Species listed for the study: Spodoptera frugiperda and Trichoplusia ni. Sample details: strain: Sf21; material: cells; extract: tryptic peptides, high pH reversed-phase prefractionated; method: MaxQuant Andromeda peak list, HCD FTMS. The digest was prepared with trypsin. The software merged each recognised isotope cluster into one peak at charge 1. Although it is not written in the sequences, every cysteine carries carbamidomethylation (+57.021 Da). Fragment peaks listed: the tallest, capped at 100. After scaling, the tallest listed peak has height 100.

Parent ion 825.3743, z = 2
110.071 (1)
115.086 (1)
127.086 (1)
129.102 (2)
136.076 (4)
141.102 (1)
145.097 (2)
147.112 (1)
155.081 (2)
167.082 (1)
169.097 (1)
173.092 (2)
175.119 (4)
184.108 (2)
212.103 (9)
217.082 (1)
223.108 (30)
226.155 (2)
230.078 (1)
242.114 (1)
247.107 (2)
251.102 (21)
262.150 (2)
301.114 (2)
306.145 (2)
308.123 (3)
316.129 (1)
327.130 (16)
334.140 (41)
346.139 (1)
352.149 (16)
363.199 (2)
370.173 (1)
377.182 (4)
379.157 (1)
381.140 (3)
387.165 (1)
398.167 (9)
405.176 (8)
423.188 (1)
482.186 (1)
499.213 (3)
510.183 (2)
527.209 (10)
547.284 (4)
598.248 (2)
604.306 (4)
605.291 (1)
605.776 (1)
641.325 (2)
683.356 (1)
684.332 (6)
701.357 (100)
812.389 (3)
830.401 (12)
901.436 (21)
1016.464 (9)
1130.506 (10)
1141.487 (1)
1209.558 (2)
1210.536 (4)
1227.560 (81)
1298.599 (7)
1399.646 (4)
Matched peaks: 127.086 is internal PG-CO; 136.076 is Imm-Y; 141.102 is internal AP-CO; 145.097 is internal TA-CO; 155.081 is internal PG; 169.097 is internal AP; 173.092 is internal TA; 175.119 is y1; 184.108 is internal PN-CO; 212.103 is internal PN; 223.108 is a2; 230.078 is internal ND; 242.114 is internal GPS; 251.102 is b2; 262.150 is y2; 301.114 is internal NDA; 327.130 is internal PND; 334.140 is b3-H2O; 352.149 is b3; 363.199 is y3; 398.167 is internal APND; 405.176 is b4-H2O; 423.188 is b4; 527.209 is internal PNDAE; 547.284 is y5; 604.306 is y6; 605.776 is y12-NH3 2+; 684.332 is y7-NH3; 701.357 is y7; 812.389 is y8-H2O; 830.401 is y8; 901.436 is y9; 1016.464 is y10; 1130.506 is y11; 1209.558 is y12-H2O; 1210.536 is y12-NH3; 1227.560 is y12; 1298.599 is y13; 1399.646 is y14
Interpretation: SYTAPNDAEPGPSTSR (confidence 99%)
Modifications: none | Chemical formula: C68H104N20O28 | Monoisotopic mass: 1648.7329 Da | Error: +0.7 ppm | Share of listed intensity explained: 91% | Cleavages seen: 13 of 15 | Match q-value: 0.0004 | Taxon: Spodoptera frugiperda | Residues whose order the peaks leave open: S1-Y2, P12-S13